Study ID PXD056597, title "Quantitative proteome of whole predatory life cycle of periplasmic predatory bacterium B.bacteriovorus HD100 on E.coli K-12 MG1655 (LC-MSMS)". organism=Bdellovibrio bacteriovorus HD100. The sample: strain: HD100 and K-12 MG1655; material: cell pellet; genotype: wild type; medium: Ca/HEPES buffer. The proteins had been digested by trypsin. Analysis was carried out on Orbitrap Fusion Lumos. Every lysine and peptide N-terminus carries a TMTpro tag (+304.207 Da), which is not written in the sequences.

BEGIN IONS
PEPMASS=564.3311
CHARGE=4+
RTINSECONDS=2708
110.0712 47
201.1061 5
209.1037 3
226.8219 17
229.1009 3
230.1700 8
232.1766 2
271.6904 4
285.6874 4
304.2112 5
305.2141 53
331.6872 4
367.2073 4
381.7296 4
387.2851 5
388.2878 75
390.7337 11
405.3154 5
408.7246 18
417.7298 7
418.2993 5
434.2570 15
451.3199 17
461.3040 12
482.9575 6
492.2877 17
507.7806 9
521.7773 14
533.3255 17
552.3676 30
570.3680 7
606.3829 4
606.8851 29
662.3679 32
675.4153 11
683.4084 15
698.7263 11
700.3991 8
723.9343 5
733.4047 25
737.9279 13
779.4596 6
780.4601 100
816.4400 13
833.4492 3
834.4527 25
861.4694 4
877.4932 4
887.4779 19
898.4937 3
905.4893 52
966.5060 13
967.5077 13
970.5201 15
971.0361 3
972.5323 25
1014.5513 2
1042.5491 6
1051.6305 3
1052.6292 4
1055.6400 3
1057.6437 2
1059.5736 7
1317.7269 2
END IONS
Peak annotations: y4 = 780.4601, intact tag = 305.2141, b6 = 905.4893, immonium H = 110.0712, b3 = 662.3679, y2 = 552.3676, y5²⁺ = 606.8851, b4 = 733.4047, b5 = 834.4527, b6-H2O = 887.4779, b8³⁺ = 492.2877, y1 = 451.3199, b2 = 533.3255, y3 = 683.4084, b1 = 434.2570, b7²⁺ = 521.7773, b8²⁺ = 737.9279, b5-H2O = 816.4400, y6²⁺ = 675.4153, y4²⁺ = 390.7337, internal-HK = 570.3680, b7 = 1042.5491, internal-PM-CO = 201.1061, y4-H2O²⁺ = 381.7296, a6 = 877.4932, internal-PM = 229.1009, internal-AH = 209.1037, a7 = 1014.5513
Likeliest peptide: EVEATAHKPMTK
Confidence: almost certain
Modifications: only the fixed ones; Chemical formula: C81[13C]21H171N19[15N]6O28S; Monoisotopic mass: 2253.2973 Da; Error: -0.9 ppm; Share of listed intensity explained: 65%; Cleavages seen: 11 of 11; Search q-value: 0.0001; Protein match: Putative permease (Bd1840, Q6MM08); Observed mass: 2253.295 Da; Stretches of unproven order: none